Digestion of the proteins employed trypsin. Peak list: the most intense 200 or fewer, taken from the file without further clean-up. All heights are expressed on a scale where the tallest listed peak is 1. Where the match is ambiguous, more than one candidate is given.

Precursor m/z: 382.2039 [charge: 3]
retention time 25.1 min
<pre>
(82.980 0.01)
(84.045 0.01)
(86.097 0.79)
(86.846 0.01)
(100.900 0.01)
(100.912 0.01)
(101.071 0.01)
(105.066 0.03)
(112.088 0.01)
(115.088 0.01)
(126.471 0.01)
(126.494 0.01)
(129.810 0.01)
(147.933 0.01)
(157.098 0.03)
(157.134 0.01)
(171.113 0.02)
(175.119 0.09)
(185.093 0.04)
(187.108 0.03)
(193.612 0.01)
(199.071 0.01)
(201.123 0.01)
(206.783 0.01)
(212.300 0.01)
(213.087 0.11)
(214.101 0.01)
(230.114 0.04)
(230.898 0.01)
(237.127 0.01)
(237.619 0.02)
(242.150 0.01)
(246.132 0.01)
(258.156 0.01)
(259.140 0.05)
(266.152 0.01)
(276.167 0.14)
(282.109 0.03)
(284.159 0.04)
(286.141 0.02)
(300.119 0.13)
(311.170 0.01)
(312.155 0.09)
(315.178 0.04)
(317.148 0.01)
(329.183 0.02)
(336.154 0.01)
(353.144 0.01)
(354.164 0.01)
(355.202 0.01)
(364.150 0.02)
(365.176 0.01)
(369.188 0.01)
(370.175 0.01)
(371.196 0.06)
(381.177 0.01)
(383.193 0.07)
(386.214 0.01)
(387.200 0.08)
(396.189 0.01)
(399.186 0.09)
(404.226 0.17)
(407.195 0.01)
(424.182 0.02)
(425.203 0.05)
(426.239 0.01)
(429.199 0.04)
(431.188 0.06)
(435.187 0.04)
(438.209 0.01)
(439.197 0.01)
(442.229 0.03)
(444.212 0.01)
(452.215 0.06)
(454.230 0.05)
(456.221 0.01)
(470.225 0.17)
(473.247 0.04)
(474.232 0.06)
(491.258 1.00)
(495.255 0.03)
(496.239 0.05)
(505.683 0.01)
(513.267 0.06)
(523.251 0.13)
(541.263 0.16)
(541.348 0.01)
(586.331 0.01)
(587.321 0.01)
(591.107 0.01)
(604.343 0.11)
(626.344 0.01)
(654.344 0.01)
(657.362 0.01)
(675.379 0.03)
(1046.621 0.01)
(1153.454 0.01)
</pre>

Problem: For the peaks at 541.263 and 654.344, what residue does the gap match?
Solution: A residue mass of 113.084, that of leucine or isoleucine (L/I), matches the observed gap of 113.081.

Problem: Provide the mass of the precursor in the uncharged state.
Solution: Subtract 1.00728 from the m/z and multiply the result by 3: 1143.590 Da.

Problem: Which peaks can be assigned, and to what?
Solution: 175.119 y1 +R | 276.167 y2 +T | 404.226 y3 +Q | 491.258 y4 +S | 246.132 y4++ | 604.343 y5 +I | 675.379 y6 +A | 185.093 b2 +SP | 300.119 b3 +D | 399.186 b4 +V | 470.225 b5 +A | 541.263 b6 +A | 654.344 b7 +I | 258.156 y2-H2O | 259.140 y2-NH3 | 386.214 y3-H2O | 387.200 y3-NH3 | 193.612 y3-H2O++ | 473.247 y4-H2O | 474.232 y4-NH3 | 237.127 y4-H2O++ | 237.619 y4-NH3++ | 586.331 y5-H2O | 587.321 y5-NH3 | 657.362 y6-H2O | 282.109 b3-H2O | 452.215 b5-H2O | 523.251 b6-H2O | 157.098 a2 | 371.196 a4 | 442.229 a5 | 513.267 a6 | 171.113 int. VA | 201.123 int. IS | 213.087 int. PD | 230.114 int. QT | 242.150 int. VAA | 286.141 int. DVA | 311.170 int. ISQ-H2O | 312.155 int. PDV | 317.148 int. SQT | 329.183 int. ISQ | 383.193 int. PDVA | 454.230 int. PDVAA | 84.045 Q-NH3 immonium | 86.097 L/I immonium | 101.071 Q immonium | 112.088 R-NH3 immonium

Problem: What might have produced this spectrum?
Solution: SPDVAAISQTR, secure, 99%

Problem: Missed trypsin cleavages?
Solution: Missed cleavages: none.

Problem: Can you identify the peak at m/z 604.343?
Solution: The m/z 604.343 peak is y5, meaning the last 5 residues (ISQTR), charge 1+.

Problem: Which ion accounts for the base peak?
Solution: m/z 491.258 is y4: the last 4 residues (SQTR), charge 1+.